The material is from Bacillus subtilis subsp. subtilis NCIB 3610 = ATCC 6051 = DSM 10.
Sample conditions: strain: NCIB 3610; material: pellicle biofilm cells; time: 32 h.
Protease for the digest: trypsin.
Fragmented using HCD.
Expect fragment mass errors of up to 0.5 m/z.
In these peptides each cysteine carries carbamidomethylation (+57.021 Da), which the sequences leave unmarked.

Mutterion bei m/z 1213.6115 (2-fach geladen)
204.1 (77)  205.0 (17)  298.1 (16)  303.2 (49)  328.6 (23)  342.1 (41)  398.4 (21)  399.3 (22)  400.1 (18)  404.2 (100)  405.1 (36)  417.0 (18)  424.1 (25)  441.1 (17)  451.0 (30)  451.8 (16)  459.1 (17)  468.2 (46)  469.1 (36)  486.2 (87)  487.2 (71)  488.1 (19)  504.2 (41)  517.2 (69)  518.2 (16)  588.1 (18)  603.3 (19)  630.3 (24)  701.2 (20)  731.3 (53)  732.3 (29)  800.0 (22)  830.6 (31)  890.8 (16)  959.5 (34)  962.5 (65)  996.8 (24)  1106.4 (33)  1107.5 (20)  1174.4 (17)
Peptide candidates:
1) GGSNTSPEDFLSQFEVTLLTVGK [very high]
PTMs: none
Monoisotopic mass: 2425.2013 Da
Error: +3.0 ppm
Bonds covered: 11 of 22
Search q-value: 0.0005
Residues the ladder does not order: G1-T5, P7-Q13, G22-K23
Ions assigned:
m/z 404.2: y4
m/z 486.2: b6-H2O
m/z 204.1: y2
m/z 517.2: y5
m/z 962.5: y17++
m/z 731.3: y7
m/z 303.2: y3
m/z 504.2: b6
m/z 405.1: y4 13C
m/z 959.5: y9
m/z 1106.4: y10
m/z 830.6: y8
m/z 732.3: y7 13C
m/z 630.3: y6
m/z 399.3: b5-H2O
m/z 1107.5: y10 13C
m/z 417.0: b5
m/z 1174.4: b12-H2O
m/z 298.1: b4-H2O
m/z 518.2: y5 13C